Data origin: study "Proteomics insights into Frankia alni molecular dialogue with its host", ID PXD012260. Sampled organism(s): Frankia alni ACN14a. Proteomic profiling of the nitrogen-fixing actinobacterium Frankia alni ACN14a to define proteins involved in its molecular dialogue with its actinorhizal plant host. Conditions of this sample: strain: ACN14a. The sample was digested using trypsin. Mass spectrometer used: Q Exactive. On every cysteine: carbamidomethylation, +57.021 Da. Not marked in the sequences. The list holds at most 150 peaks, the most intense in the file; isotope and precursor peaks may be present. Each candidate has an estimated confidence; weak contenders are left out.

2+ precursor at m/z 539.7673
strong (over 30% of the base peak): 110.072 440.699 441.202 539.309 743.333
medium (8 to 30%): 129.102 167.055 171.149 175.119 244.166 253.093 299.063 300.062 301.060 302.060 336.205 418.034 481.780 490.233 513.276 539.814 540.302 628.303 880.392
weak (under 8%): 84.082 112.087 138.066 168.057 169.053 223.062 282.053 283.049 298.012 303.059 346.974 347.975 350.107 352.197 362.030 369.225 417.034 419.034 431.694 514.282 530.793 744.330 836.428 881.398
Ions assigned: 440.70 = y8²⁺ | 743.33 = y7 | 110.07 = imm(H) | 441.20 = y8²⁺ M+1 | 628.30 = y6 | 171.15 = a2 | 513.28 = y5 | 880.39 = y8 | 336.21 = b3 | 253.09 = internal-HD | 490.23 = y9²⁺ | 175.12 = y1 | 352.20 = y3-NH3 | 369.23 = y3 | 744.33 = y7 M+1 | 881.40 = y8 M+1 | 514.28 = y5 M+1 | 112.09 = imm(R-NH3) | 431.69 = y8-H2O²⁺
Candidate: VVHDDGSPPR 99%
PTMs: none
Explained intensity: 54%
Bond coverage: 7 of 9
Protein match: Uncharacterized protein (FRAAL4190, Q0RI40)
Protein positions: 127-136
Taxon: Frankia alni
Precursor neutral mass: 1077.520 Da
Residues whose order the peaks leave open: G6-S7